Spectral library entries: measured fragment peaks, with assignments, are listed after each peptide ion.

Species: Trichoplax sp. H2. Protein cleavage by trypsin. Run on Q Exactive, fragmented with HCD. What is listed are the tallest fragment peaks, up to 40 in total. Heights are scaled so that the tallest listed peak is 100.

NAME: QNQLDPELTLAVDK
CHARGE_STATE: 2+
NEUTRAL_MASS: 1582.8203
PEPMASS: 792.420
#mass  rel_int  ion
120.081  65
129.102  24  y1-H2O+
130.086  9  y1-NH3+
136.075  30
147.112  15  y1+
175.119  14
201.124  8
221.128  16
225.097  16  b2-H2O+
226.082  41  b2-NH3+
233.165  90
243.108  45  b2+
244.092  11
249.123  11
261.160  33
262.139  16  y2+
340.187  9  int. PEL
353.154  9  b3-H2O+
354.140  100  b3-NH3+
361.205  16  y3+
363.206  10
371.167  17  b3+
422.200  9
432.246  13  y4+
545.331  15  y5+
581.268  46  b5-H2O+
582.261  10  b5-NH3+
717.424  18
783.404  36  parent-H2O++
788.459  11
846.449  12
847.440  13
875.494  10
932.513  39
960.525  11
985.562  74  y9+
1033.557  65
1100.574  31  y10+
1213.673  18  y11+
1324.693  62  y12-NH3+
END
Probability: 99%